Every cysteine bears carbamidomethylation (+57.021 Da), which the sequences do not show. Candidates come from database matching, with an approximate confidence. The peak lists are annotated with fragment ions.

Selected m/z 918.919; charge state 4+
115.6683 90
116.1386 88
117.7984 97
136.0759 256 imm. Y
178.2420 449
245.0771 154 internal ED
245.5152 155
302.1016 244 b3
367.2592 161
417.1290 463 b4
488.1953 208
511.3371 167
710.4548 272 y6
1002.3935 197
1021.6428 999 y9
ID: DGEDVGAGDQGIM[+15.9949]FGYATDETEETM[+15.9949]PLTLILSHK [0.60]
Observed mass: 3671.647 Da

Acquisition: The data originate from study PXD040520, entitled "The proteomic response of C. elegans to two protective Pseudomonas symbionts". The analysed material came from Caenorhabditis elegans. Sample details: material: whole body; genotype: wild type; treatment: Pseudomonas lurida MYb11; time: 12 h post L4 (young adult); medium: peptone-free medium plates. The protease here was trypsin. Fragmentation: HCD; instrument: Orbitrap Fusion Lumos.